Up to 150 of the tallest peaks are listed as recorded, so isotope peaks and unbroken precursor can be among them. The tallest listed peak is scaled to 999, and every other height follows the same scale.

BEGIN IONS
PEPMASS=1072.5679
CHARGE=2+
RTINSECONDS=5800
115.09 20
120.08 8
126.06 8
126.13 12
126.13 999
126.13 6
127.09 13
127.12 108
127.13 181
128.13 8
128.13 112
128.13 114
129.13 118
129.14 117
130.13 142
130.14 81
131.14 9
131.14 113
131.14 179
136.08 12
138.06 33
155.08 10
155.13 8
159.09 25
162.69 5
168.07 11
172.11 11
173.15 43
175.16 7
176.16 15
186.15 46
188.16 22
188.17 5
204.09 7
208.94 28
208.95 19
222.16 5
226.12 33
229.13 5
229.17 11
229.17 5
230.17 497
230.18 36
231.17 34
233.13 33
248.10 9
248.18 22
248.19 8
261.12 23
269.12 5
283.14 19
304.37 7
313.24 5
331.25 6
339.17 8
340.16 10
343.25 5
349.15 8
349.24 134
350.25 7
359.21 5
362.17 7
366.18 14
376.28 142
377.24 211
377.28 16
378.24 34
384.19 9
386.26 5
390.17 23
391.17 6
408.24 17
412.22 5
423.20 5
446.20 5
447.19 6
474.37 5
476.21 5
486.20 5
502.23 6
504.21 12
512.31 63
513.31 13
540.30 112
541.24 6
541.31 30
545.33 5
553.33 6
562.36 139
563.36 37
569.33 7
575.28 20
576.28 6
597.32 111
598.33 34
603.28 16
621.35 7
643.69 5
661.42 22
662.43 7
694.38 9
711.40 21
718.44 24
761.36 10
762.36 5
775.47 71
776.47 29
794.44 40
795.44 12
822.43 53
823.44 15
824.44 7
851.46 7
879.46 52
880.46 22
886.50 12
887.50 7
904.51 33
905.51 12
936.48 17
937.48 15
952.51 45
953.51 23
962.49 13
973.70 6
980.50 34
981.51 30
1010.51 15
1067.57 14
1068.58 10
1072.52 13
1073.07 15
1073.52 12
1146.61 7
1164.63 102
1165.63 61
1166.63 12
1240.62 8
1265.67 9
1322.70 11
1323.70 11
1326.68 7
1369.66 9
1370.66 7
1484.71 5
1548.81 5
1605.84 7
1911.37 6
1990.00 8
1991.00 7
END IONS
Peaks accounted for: 126.13 [reporter ion], 230.17 [whole tag], 377.24 [b(1)], 127.13 [reporter ion], 131.14 [reporter ion], 130.13 [reporter ion], 376.28 [y(1)], 562.36 [y(2)], 349.24 [a(1)], 129.13 [reporter ion], 129.14 [reporter ion], 128.13 [reporter ion], 131.14 [reporter ion], 128.13 [reporter ion], 540.30 [b(2)], 597.32 [b(3)], 127.12 [reporter ion], 1164.63 [y(8)], 130.14 [reporter ion], 775.47 [y(5)], 512.31 [a(2)], 1165.63 [y(8) iso1], 822.43 [b(5)], 879.46 [b(6)], 952.51 [a(7)], 794.44 [a(5)], 563.36 [y(2) iso1], 378.24 [b(1) iso1], 231.17 [whole tag iso1], 980.50 [b(7)], 598.33 [b(3) iso1], 904.51 [y(6)], 233.13 [internal PY-CO], 226.12 [internal PQ], 981.51 [b(7) iso1], 541.31 [b(2) iso1], 776.47 [y(5) iso1], 159.09 [immonium W], 718.44 [y(4)], 953.51 [a(7) iso1], 261.12 [internal PY], 390.17 [internal PYE], 661.42 [y(3)], 880.46 [b(6) iso1], 283.14 [internal GPQ], 377.28 [y(1) iso1], 603.28 [internal PYEGGV], 823.44 [b(5) iso1], 1067.57 [y(7)], 513.31 [a(2) iso1], 127.09 [internal GP-CO], 962.49 [b(7)-H2O], 886.50 [y(6)-H2O], 905.51 [y(6) iso1], 136.08 [immonium Y], 795.44 [a(5) iso1], 126.13 [reporter ion], 504.21 [internal PYEGG], 1166.63 [y(8) iso2], 1323.70 [y(10) iso1], 1322.70 [y(10)], 155.08 [internal GP], 340.16 [internal GPQG], 1068.58 [y(7) iso1], 384.19 [internal PQGT], 694.38 [b(4)], 131.14 [reporter ion], 1369.66 [b(10)], 1265.67 [y(9)], 120.08 [immonium F], 128.13 [reporter ion], 1240.62 [b(9)], 569.33 [a(3)], 350.25 [a(1) iso1], 362.17 [internal TPY], 1370.66 [b(10) iso1], 824.44 [b(5) iso2], 851.46 [a(6)], 887.50 [y(6)-H2O iso1], 662.43 [y(3) iso1], 1146.61 [y(8)-H2O], 447.19 [internal PYEG], 391.17 [internal PYE iso1], 126.13 [reporter ion], 446.20 [internal YGPQ], 545.33 [y(2)-NH3]
Best match: [TMT6plex]-FYGPQGTPYEGGVWK[TMT6plex]
Est. probability: 99%
Theoretical neutral mass: 2143.1144 Da
Error: +3.2 ppm
Source protein: Ubiquitin-conjugating enzyme E2 H (UBE2H, P62256)
Position in protein: 38-52
Neutral mass: 2143.121 Da
Residues the ladder does not order: none

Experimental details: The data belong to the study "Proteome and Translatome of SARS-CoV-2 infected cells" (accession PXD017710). Origin (species): Homo sapiens. Recorded for this sample: run type: fraction series; material: cells; fraction: 6. enzyme=trypsin. The mass spectrometer used was Q Exactive HF, with HCD as the fragmentation method.